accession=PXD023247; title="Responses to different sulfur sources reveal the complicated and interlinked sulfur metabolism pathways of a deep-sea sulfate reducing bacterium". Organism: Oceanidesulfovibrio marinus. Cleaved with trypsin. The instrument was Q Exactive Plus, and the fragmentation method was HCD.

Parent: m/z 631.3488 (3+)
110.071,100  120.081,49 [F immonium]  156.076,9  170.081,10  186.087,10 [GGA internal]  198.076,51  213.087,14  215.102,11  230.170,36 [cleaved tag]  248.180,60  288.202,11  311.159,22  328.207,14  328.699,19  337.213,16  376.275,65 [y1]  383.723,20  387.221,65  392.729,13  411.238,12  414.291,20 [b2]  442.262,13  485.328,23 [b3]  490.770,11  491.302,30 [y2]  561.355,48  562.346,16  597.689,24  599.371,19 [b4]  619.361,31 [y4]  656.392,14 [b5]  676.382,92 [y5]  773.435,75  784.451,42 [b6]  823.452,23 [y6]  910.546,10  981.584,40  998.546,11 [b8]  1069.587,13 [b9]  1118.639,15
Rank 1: (+229.16)-ALANGQVDAFGGADK(+229.16)
Posterior probability: 99%
Competing matches: none
Modifications: a TMT 6/10/11-plex tag on the N-terminus and a TMT 6/10/11-plex tag on K15
Elemental formula: C77[13C]8H136N20[15N]2O26
Calculated mass: 1891.0205 Da
Precursor error: +2.1 ppm
Source protein: Cytidine deaminase (DQK91_14575, A0A6P1ZG99)